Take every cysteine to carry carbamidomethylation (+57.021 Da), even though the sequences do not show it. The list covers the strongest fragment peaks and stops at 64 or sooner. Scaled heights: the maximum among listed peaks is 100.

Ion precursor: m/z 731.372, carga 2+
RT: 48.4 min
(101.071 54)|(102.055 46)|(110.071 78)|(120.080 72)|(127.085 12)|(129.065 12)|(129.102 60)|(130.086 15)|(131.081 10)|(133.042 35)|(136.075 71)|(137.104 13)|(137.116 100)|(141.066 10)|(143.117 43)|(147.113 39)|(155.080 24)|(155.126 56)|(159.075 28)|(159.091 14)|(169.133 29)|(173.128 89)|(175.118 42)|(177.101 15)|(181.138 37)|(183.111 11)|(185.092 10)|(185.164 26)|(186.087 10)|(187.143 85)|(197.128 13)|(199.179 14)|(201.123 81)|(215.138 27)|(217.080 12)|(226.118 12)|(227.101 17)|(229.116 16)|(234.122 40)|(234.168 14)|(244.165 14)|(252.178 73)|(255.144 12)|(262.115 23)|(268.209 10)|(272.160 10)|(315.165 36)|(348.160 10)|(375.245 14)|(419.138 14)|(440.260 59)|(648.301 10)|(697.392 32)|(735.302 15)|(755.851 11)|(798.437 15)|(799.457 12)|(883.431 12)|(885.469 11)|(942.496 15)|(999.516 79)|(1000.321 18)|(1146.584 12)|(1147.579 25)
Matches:
- SLNFGGSTGTVPAPR at M+1, 90%
Calculated mass: 1459.7419 Da | Share of listed intensity explained: 32% | Source protein: S phase cyclin A-associated protein in the endoplasmic reticulum (SCAPER, Q9BY12) | Position in protein: 200-214 | Observed mass: 1460.729 Da (M+1 peak)
Labelled peaks: immonium F at 120.080, a2 at 173.128, y1 at 175.118, b2-H2O at 183.111, b2 at 201.123, y2-NH3 at 255.144, internal FGG at 262.115, b3 at 315.165, y4 at 440.260, y7 at 697.392, y8 at 798.437, y9 at 885.469, y10 at 942.496, y11 at 999.516, y12 at 1146.584, y12 13C at 1147.579

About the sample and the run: The specimen is from Homo sapiens. Sample conditions: strain: HEK293; material: NOX4 co-immunoprecipitate from cell lysate; treatment: bait: anti-NOX4 antibody; mixed: NOX4 overexpressing versus control HEK293 cells; fraction: gel slice 08. Proteolysis: trypsin. The method of fragmentation was HCD.